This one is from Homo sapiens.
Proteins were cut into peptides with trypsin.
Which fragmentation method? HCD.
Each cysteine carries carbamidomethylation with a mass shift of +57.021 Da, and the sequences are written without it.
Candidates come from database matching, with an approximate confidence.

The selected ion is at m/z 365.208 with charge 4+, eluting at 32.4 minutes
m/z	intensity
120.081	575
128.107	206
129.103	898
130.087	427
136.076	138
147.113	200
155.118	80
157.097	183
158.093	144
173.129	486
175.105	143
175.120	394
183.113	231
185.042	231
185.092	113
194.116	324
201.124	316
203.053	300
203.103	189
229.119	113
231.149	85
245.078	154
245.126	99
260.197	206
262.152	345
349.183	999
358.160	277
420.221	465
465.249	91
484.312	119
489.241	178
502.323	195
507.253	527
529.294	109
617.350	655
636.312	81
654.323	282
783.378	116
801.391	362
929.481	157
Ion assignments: immonium F (120.081) | y1-NH3 (158.093) | a2 (173.129) | y1 (175.120) | b2-H2O (183.113) | int TT-H2O (185.092) | b2 (201.124) | int TT (203.103) | y2-NH3 (245.126) | y2 (262.152) | y3 (349.183) | y4 (420.221) | y8^2 (465.249) | y5-H2O (489.241) | y5 (507.253) | y9^2 (529.294) | y6-H2O (636.312) | y6 (654.323) | y7-H2O (783.378) | y7 (801.391) | y8 (929.481)
Top candidate: VTTVKKFFSASSR
Match confidence: 0.99
Modifications: none; Chemical formula: C66H108N18O19; Protein: Rab5 GDP/GTP exchange factor (RABGEF1, Q9UJ41); Precursor neutral mass: 1456.803 Da